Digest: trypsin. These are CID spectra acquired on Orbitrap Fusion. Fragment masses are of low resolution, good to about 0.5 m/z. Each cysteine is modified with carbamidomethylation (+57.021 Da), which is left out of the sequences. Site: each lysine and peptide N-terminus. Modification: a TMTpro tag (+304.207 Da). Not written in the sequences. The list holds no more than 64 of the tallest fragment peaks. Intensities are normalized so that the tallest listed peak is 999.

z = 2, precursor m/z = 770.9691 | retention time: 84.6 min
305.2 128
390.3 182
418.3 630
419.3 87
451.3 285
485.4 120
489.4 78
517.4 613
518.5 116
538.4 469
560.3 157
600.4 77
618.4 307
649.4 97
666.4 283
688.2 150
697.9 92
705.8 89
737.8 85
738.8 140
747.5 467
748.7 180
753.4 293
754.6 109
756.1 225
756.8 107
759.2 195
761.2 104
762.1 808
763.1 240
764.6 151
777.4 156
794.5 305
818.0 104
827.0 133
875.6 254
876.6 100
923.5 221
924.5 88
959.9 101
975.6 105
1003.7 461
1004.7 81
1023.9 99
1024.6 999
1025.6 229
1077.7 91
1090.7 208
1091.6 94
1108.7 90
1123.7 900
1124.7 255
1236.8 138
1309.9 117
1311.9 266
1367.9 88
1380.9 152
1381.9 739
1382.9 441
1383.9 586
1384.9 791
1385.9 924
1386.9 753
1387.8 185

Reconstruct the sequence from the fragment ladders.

The neutral mass of the precursor (m/z 770.9691, 2+) is 1539.924 Da.

The y-ion series, read from the C-terminus, with a start of 19.018 (water plus a proton):
y1 451.3: +432.3 = K(+304.21)
y2 538.4: +87.1 = S
y3 666.4: +128.0 = Q
y4 794.5: +128.1 = Q
y5 923.5: +129.0 = E
y6 1024.6: +101.1 = T
y7 1123.7: +99.1 = V
From the final y ion to the whole peptide (MH+): 417.2 = L/I with the terminal +304.21

b series, read from the N-terminus, beginning at a proton (1.007):
b1 418.3: +417.3 = L/I with the terminal +304.21
b2 517.4: +99.1 = V
b3 618.4: +101.0 = T
b4 747.5: +129.1 = E
b5 875.6: +128.1 = Q
b6 1003.7: +128.1 = Q
b7 1090.7: +87.0 = S
Gap from the last b ion to MH+ - H2O: 432.2 = K(+304.21)

The matching peptide is LVTEQQSK; 1539.912 Da is its calculated mass. Note that the steps do not separate L from I.

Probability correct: 99%
Fragment assignments: a1 at 390.3, b1 at 418.3, b1 13C at 419.3, y1 at 451.3, a2 at 489.4, b2 at 517.4, b2 13C at 518.5, y2 at 538.4, b3-H2O at 600.4, b3 at 618.4, y3-NH3 at 649.4, y3 at 666.4, b4 at 747.5, b4 13C at 748.7, p-H2O²⁺ at 762.1, y4 at 794.5, b5 at 875.6, b5 13C at 876.6, y5 at 923.5, y5 13C at 924.5, b6 at 1003.7, b6 13C at 1004.7, y6 at 1024.6, y6 13C at 1025.6, b7 at 1090.7, b7 13C at 1091.6, y7 at 1123.7, y7 13C at 1124.7